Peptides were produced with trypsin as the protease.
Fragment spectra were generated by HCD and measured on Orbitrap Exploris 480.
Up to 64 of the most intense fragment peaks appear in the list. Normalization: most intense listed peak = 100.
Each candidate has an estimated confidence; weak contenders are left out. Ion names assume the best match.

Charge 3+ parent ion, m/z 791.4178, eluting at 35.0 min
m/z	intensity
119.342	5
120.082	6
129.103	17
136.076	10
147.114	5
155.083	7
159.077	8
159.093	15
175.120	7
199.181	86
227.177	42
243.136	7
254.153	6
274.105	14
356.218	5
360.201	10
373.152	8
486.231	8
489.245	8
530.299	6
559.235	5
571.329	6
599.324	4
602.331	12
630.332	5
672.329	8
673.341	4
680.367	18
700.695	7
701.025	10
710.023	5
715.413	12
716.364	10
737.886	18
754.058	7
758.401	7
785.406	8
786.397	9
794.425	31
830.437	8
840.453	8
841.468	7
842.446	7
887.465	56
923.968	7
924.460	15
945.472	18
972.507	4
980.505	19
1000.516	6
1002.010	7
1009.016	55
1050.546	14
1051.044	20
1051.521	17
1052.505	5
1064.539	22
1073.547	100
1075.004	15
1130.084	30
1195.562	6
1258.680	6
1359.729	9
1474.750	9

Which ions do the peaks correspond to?
199.181 [a2], 887.465 [y15 2+], 1009.016 [y17 2+], 227.177 [b2], 794.425 [y14 2+], 1130.084 [y19 2+], 1064.539 [y18-H2O 2+], 980.505 [y16 2+], 680.367 [y12 2+], 737.886 [y13 2+], 945.472 [y8], 159.093 [immonium W], 274.105 [internal-DTG], 715.413 [y6], 602.331 [y5], 360.201 [y3], 1359.729 [y12], 1474.750 [y13], 830.437 [y7], 373.152 [internal-EGW], 785.406 [b6], 489.245 [y4], 159.077 [internal-TG], 243.136 [internal-LE], 175.120 [y1], 1000.516 [y17-NH3 2+], 571.329 [a5], 1258.680 [y11], 356.218 [b3], 559.235 [internal-EGWW], 599.324 [b5]

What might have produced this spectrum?
- ILEGWWLDTGKKDDILEANR 0.99

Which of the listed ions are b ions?
b2, b3, b5 and b6.

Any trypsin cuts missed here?
2, C-terminal to K11 and K12.

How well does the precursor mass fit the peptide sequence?
Against the calculated m/z of 791.4130, the error is +6.0 ppm.